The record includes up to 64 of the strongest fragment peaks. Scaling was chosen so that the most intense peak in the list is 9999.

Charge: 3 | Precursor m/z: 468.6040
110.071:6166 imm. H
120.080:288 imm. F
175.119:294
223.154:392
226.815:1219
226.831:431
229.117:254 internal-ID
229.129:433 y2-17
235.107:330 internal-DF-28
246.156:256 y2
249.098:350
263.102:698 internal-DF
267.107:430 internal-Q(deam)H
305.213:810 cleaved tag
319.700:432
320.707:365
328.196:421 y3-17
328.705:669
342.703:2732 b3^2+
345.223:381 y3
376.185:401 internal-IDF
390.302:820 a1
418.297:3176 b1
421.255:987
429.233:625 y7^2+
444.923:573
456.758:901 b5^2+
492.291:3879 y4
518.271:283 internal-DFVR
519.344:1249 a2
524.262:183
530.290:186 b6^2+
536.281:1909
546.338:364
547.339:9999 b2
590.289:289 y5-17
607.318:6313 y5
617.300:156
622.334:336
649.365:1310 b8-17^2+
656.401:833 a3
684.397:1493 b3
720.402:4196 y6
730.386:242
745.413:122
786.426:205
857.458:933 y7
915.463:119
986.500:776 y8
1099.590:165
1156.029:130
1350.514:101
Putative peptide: (tmtpro)-LQ(deam)HIDFVRA, almost certain, 99%
Formula: C58[13C]7H103N15[15N]2O17 | Calculated mass: 1402.7893 Da | Intensity explained: 84% | Bonds covered: 7 of 8 | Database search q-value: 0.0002 | Order taken from the database: R8-A9

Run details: For digestion, trypsin was used. Instrument of acquisition: Orbitrap Fusion Lumos.